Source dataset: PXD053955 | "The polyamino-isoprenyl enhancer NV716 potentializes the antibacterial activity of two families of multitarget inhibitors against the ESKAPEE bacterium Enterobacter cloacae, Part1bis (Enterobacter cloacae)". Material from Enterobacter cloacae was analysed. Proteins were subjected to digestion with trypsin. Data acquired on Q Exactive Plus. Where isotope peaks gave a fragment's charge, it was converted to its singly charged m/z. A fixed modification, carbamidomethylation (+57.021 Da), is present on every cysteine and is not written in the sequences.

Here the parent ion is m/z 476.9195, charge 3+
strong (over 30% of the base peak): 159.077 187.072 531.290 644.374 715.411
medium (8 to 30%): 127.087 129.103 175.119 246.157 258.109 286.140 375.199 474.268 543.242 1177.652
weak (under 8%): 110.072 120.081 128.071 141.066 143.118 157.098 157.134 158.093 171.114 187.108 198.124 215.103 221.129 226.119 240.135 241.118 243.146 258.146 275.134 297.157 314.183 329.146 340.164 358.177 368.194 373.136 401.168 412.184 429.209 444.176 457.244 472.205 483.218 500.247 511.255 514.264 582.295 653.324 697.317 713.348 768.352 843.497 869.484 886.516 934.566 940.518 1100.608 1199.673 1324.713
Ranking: unidentified
Observed mass: 1427.737 Da